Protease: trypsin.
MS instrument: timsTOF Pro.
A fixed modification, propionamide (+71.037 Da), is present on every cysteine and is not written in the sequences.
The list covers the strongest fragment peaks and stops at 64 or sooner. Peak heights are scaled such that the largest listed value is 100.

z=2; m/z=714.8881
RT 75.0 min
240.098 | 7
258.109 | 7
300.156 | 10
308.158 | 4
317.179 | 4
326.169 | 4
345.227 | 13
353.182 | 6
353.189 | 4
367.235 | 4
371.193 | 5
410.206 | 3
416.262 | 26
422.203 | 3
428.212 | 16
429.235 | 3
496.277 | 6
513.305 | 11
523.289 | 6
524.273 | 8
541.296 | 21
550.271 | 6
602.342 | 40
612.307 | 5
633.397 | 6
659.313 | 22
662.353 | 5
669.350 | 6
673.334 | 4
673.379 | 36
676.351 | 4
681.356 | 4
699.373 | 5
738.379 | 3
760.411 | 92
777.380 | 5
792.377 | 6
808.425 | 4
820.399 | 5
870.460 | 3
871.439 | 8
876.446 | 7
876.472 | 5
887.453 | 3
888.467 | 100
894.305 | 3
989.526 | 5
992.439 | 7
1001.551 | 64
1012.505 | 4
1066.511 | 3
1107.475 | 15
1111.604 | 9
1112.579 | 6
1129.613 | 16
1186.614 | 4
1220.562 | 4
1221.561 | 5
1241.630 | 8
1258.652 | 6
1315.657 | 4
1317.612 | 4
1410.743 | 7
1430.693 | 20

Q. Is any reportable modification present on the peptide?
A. No, there is none to report.

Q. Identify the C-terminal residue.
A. It is arginine (R).

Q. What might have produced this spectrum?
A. {"GLEQLQSAWAGLR": "99%"}

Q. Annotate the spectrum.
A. y3 +GLR 345.227 | y4 +A 416.262 | y5 +W 602.342 | y6 +A 673.379 | y7 +S 760.411 | y8 +Q 888.467 | y9 +L 1001.551 | y10 +Q 1129.613 | y11 +E 1258.652 | b3 +GLE 300.156 | b4 +Q 428.212 | b5 +L 541.296 | b6 +Q 669.350 | y8-H2O 870.460 | y8-NH3 871.439 | y10-H2O 1111.604 | y10-NH3 1112.579 | y11-NH3 1241.630 | b4-H2O 410.206 | b5-H2O 523.289 | b5-NH3 524.273 | b7-H2O 738.379 | a5 513.305 | internal EQ-H2O 240.098 | internal EQ 258.109 | internal LEQ-H2O 353.182 | internal LEQ 371.193